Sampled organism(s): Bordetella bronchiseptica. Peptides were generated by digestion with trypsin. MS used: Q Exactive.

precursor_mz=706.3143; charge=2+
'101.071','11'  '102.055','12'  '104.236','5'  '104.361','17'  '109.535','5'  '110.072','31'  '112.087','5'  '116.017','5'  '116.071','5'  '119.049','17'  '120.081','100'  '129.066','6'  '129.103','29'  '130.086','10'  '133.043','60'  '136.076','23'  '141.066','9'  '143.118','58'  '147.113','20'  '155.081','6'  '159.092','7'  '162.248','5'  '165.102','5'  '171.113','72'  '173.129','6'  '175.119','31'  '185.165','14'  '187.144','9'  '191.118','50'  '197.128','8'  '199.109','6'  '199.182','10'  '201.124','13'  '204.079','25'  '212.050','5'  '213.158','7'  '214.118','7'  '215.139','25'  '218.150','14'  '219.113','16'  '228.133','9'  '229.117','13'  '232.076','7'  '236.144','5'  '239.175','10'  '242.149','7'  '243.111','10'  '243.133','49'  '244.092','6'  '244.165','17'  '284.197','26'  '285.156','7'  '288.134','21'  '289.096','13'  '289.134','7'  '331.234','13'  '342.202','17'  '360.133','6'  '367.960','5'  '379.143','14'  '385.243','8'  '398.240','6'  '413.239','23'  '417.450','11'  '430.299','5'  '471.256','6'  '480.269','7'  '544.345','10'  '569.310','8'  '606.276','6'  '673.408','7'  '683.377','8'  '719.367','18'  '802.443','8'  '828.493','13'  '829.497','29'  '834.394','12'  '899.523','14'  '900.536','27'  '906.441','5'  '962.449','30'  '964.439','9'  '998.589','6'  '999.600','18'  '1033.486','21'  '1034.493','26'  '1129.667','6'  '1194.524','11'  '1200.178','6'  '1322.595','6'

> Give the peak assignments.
{"120.081": "immonium F", "133.043": "immonium C(cam)", "191.118": "a2", "175.119": "y1", "962.449": "y8", "1034.493": "y9 iso1", "1033.486": "y9", "719.367": "y5", "219.113": "b2", "379.143": "b3", "289.096": "C(cam)AG internal", "834.394": "y6", "289.134": "y2-NH3", "159.092": "immonium W", "360.133": "C(cam)AGA internal", "606.276": "y4", "244.092": "GAD internal", "112.087": "immonium R-NH3"}

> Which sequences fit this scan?
#1 AFC(cam)AGADLNWMR (near certain)

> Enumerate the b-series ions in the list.
b2 and b3.

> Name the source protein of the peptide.
Enoyl-CoA hydratase/isomerase family protein (L490_2857, A0ABR4RBQ0), residues 59 to 70.

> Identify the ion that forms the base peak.
The m/z 120.081 peak is immonium F, meaning the immonium ion of phenylalanine.